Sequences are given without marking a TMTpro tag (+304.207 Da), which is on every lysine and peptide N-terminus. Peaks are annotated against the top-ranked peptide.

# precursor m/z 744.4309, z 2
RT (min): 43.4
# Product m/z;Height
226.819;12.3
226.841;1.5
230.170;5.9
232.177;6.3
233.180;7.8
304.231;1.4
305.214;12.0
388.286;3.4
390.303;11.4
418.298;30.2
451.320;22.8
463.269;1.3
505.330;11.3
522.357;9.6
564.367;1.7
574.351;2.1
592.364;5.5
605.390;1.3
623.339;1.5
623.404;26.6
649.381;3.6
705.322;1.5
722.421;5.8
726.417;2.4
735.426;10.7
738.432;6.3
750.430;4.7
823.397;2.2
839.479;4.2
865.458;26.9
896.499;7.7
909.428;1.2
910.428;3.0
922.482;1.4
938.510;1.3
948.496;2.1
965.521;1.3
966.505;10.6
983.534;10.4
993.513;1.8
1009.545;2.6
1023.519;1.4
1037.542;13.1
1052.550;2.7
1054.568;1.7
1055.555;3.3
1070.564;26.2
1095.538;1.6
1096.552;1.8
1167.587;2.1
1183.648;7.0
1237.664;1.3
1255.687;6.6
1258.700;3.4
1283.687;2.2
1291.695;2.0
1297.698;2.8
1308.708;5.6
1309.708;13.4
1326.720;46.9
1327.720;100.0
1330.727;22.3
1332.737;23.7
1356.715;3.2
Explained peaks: y1+ +K at 451.32, y2+ +A at 522.36, y3+ +T at 623.40, y4+ +D at 738.43, y5+ +T at 839.48, y6+ +G at 896.50, y7+ +S at 983.53, y8+ +S at 1070.56, b1+ +L at 418.30, b2+ +S at 505.33, b3+ +S at 592.36, b4+ +G at 649.38, b5+ +T at 750.43, b6+ +D at 865.46, b7+ +T at 966.51, b8+ +A at 1037.54, y3-H2O+ at 605.39, y7-H2O+ at 965.52, y8-H2O+ at 1052.55, b3-H2O+ at 574.35, b7-H2O+ at 948.50, a1+ at 390.30, a3+ at 564.37, a7+ at 938.51, a8+ at 1009.55, p-H2O++ at 735.43, cleaved tag at 305.21
Proposed sequence: LSSGTDTAK [high]
Elemental formula: C51[13C]14H112N12[15N]4O22 | Theoretical neutral mass: 1486.8488 Da | Error: -1.1 ppm | Matched intensity: 46% | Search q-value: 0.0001 | Protein match: Outer membrane protein beta-barrel domain-containing protein (Bd3061, Q6MIT7) | Position in protein: 179-187 | Organism: Bdellovibrio bacteriovorus | Neutral mass: 1486.847 Da | Order not shown by the fragments: none

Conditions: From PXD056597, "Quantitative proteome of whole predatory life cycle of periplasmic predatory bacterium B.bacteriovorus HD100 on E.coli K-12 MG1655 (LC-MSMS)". Material from Bdellovibrio bacteriovorus HD100 was analysed. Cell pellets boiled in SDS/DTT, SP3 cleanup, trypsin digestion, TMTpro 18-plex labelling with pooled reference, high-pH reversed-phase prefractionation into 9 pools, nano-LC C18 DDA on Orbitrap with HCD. Sample conditions: strain: HD100 and K-12 MG1655; material: cell pellet; genotype: wild type; medium: Ca/HEPES buffer. Cleaved with trypsin. Acquisition instrument: Orbitrap Fusion Lumos.